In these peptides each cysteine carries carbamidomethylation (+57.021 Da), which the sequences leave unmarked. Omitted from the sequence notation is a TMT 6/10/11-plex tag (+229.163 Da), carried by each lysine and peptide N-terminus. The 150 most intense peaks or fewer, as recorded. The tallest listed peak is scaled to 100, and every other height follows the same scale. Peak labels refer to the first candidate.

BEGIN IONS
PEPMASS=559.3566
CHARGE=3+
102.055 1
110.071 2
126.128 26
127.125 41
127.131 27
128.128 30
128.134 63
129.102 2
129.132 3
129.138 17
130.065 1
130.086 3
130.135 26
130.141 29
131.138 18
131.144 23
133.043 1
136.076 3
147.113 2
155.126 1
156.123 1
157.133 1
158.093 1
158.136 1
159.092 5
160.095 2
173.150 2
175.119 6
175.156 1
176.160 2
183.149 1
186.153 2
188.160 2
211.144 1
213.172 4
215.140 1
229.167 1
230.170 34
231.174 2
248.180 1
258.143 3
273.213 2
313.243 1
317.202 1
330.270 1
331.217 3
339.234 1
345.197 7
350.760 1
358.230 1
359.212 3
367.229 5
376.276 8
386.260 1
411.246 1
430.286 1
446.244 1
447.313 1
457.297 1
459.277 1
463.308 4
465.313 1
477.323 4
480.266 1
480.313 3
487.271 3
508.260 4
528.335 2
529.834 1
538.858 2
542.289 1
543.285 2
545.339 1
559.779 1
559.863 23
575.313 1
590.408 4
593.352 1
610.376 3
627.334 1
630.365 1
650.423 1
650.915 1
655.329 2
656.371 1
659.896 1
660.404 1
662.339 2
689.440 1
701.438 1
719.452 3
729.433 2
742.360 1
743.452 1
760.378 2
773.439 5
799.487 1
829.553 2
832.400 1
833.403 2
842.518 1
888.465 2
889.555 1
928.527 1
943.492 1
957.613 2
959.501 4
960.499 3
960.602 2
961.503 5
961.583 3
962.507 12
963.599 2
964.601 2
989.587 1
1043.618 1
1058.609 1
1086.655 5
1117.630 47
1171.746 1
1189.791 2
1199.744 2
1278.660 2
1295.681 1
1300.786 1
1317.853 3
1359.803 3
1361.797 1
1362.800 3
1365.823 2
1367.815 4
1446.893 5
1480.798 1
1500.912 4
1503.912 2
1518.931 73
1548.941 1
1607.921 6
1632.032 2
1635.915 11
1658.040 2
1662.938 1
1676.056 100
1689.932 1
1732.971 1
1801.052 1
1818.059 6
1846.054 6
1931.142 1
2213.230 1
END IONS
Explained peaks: 376.276 y1, 477.323 y2, 590.408 y3, 719.452 y4, 538.858 y5^2, 1189.791 y6, 1317.853 y7, 359.212 b1, 487.271 b2, 957.613 b4, 1086.655 b5, 1199.744 b6, 1300.786 b7, 701.438 y4-H2O, 650.423 y7-H2O^2, 650.915 y7-NH3^2, 331.217 a1, 459.277 a2, 1171.746 a6, 1676.056 prec, 102.055 Imm-E, 230.170 tag ion, 126.128 tag reporter, 127.125 tag reporter, 127.131 tag reporter, 128.128 tag reporter, 128.134 tag reporter, 129.132 tag reporter, 129.138 tag reporter, 130.135 tag reporter, 130.141 tag reporter, 131.138 tag reporter, 131.144 tag reporter, 231.174 tag ion isotope
Rank 1: EQLKELTK
Estimated probability: 0.90
Other possibilities: none in contention
Modifications: only the fixed ones; Chemical formula: C67[13C]12H137N14[15N]3O21; Monoisotopic mass: 1675.0489 Da; Error: -0.5 ppm; Matched intensity: 56%; Bond coverage: 7 of 7; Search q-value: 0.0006; From protein: 26S proteasome regulatory subunit 10B (PSMC6, P62333); Location: 31-38; Order not fixed by the main ion series: none

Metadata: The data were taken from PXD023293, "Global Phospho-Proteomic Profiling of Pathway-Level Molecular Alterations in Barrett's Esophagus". The sample was sourced from Homo sapiens. Recorded for this sample: material: esophageal biopsy; multiplexed: Barrett's esophagus, paired adjacent normal and non-Barrett's control biopsies. The enzyme used for digestion was trypsin. For these measurements the instrument was Q Exactive HF-X. Processing: isotope clusters collapsed and converted to charge 1; other peaks left as measured.